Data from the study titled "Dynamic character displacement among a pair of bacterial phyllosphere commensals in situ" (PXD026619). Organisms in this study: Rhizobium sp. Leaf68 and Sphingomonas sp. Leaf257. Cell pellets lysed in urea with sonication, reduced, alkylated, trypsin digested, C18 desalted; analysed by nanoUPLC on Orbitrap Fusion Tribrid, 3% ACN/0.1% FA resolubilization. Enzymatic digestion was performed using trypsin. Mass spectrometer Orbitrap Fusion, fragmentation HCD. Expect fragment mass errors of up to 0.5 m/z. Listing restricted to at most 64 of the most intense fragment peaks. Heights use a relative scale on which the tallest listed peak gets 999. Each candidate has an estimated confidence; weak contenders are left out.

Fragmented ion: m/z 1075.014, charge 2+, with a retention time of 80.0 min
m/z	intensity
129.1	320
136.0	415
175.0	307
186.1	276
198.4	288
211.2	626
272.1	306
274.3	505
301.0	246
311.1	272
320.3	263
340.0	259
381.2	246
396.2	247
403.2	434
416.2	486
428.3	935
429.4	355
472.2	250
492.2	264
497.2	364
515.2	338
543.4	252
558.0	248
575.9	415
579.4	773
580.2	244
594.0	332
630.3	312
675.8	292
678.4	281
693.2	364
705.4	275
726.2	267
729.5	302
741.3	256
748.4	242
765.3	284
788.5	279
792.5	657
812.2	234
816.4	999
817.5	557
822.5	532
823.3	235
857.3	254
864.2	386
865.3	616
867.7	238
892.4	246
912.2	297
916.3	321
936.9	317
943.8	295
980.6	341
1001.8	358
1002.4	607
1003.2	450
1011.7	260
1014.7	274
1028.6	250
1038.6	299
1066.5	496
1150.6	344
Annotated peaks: 175.0 y1 +R | 274.3 y2 +V | 403.2 y3 +E | 816.4 y7 | 1002.4 y8 +W | 867.7 y14(2+) | 301.0 b3 +DGQ | 416.2 b4 +D | 515.2 b5 +V | 678.4 b6 +Y | 497.2 b5-18 | 136.0 Y immonium | 817.5 y7 isotope | 1003.2 y8 isotope
Best hit: DGQDVYLKDIWPSNDEVR
Match confidence: confident, 99%
Alternatives: none close
Chemical formula: C94H141N25O33
Theoretical neutral mass: 2148.0124 Da
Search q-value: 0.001